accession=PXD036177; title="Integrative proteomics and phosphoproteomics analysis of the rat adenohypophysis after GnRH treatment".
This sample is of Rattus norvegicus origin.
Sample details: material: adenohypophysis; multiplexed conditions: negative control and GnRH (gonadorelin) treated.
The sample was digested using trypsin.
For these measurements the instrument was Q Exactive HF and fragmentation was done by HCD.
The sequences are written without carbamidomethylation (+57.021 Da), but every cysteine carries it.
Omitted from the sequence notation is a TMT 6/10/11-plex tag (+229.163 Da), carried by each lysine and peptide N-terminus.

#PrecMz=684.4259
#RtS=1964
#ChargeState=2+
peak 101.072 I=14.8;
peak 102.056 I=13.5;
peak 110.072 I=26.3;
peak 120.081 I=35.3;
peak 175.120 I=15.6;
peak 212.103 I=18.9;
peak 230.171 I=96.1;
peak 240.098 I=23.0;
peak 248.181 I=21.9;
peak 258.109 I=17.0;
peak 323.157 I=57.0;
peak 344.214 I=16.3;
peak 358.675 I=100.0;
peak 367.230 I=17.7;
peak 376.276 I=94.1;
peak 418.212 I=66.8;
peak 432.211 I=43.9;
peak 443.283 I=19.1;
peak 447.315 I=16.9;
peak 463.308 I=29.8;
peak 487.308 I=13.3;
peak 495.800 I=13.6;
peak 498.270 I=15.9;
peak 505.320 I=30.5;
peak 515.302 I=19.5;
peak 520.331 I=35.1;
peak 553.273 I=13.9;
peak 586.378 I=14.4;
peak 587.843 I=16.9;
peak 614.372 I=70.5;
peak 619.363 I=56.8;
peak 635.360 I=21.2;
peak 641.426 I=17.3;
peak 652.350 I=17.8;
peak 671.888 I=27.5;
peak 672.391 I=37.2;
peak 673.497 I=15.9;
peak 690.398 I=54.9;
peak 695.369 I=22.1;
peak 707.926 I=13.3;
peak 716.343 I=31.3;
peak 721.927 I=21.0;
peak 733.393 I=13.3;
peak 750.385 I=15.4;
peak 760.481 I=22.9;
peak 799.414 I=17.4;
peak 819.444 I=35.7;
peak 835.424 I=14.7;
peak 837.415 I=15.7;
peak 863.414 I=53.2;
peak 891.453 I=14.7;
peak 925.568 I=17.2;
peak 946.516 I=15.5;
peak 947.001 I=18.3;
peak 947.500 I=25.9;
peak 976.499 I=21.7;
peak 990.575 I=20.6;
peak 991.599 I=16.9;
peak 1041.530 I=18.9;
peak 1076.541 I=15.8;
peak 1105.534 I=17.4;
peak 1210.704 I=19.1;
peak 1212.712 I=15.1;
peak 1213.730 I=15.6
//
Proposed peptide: NVHDLLAK
Match confidence: probable
Formula: C56[13C]8H108N14[15N]2O16
Monoisotopic mass: 1366.8338 Da
Precursor mass error: +2.5 ppm
Bond coverage: 5 of 7
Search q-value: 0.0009
Order not fixed by the main ion series: H3-D4
Peak labels: 376.276 = y1+ +K | 447.315 = y2+ +A | 925.568 = y6+ | 344.214 = b1+ +N | 443.283 = b2+ +V | 695.369 = b4+ +HD | 110.072 = immonium H | 230.171 = tag ion
Likely co-fragmented peptide: HMM(ox)AFIEQEANEK (3+), giving 498.270 = b2+ | 505.320 = y2+ | 619.363 = y3+ | 690.398 = y4+ | 716.343 = b4+ | 819.444 = y5+ | 863.414 = b5+ | 947.500 = y6+ | 976.499 = b6+ | 1076.541 = y7+ | 1105.534 = b7+